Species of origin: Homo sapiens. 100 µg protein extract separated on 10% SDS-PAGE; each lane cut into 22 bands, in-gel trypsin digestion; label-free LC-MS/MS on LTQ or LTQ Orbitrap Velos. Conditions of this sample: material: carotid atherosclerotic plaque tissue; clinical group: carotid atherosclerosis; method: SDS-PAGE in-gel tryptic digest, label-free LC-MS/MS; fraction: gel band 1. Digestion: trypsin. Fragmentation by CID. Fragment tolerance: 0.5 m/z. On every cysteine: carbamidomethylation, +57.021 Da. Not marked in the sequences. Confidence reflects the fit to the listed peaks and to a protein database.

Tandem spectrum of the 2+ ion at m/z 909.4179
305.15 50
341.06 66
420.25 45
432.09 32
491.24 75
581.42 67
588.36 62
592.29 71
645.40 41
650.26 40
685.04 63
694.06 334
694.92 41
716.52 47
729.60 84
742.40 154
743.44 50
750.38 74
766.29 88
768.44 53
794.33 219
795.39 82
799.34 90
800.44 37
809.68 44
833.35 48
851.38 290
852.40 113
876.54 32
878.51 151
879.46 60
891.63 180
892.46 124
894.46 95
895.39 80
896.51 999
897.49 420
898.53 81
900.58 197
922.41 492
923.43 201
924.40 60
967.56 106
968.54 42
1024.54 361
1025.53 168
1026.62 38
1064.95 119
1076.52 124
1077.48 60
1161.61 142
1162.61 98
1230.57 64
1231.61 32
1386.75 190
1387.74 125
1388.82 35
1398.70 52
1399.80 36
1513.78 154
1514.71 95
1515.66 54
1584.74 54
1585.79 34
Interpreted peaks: [(305.15, "y3"), (420.25, "y4"), (491.24, "y5"), (588.36, "y6"), (645.40, "y7"), (742.40, "y8"), (799.34, "y9"), (896.51, "y10"), (967.56, "y11"), (1024.54, "y12"), (1161.61, "y13"), (581.42, "y13++"), (1386.75, "y15"), (694.06, "y15++"), (729.60, "y16++"), (432.09, "b4"), (794.33, "b7"), (851.38, "b8"), (922.41, "b9"), (1076.52, "b11"), (1230.57, "b13"), (1398.70, "b15"), (1513.78, "b16"), (1584.74, "b17"), (878.51, "y10-H2O"), (833.35, "b8-H2O"), (766.29, "a7"), (894.46, "a9"), (900.58, "p-H2O++"), (743.44, "y8 isotope"), (795.39, "b7 isotope"), (800.44, "y9 isotope"), (852.40, "b8 isotope"), (897.49, "y10 isotope"), (923.43, "b9 isotope"), (968.54, "y11 isotope"), (1025.53, "y12 isotope"), (1077.48, "b11 isotope"), (1162.61, "y13 isotope"), (1231.61, "b13 isotope"), (1387.74, "y15 isotope"), (1399.80, "b15 isotope"), (1514.71, "b16 isotope"), (1585.79, "b17 isotope")]
Peptide: (+27.99)-ATCAPQHGAPGPGPADASK (highly likely)
PTMs: formylation on the N-terminus; Molecular formula: C75H116N24O27S; Matched intensity: 83%; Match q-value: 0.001; Protein match: Filamin-A (FLNA, P21333); Organism: Homo sapiens; Observed mass: 1816.821 Da; Order not shown by the fragments: A1-C3, P5-Q6, S18-K19